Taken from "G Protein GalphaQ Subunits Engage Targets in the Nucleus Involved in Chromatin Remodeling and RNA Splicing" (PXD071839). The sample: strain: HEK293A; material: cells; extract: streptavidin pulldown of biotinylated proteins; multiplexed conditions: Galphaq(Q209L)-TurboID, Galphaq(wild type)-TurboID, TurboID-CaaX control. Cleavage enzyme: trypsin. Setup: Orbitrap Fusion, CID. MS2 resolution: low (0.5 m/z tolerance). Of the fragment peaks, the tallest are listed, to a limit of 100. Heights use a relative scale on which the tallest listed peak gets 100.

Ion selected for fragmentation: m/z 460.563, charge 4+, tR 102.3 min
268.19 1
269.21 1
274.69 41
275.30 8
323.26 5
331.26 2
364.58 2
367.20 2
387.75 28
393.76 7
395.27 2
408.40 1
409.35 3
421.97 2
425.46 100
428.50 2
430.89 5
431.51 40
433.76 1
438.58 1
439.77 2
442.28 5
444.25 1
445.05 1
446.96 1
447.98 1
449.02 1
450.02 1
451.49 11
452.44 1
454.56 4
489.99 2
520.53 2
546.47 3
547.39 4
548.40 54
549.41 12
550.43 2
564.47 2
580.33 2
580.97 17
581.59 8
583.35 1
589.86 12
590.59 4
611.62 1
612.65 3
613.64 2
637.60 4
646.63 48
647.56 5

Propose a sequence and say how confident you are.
{"(tmtpro)-K(tmtpro)AVAISLPK(tmtpro)": 0.95}

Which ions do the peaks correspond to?
451.49 y1, 548.40 y2, 274.69 y2++, 431.51 y5++, 489.99 b4++, 546.47 b5++, 589.86 b6++, 646.63 b7++, 580.97 b6-H2O++, 452.44 y1 isotope, 549.41 y2 isotope

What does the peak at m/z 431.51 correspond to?
The ion observed at m/z 431.51 is y5++. It represents the last 5 residues (ISLPK), charge 2+.

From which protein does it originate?
Serpin H1 (SERPINH1, P50454), residues 300 to 308.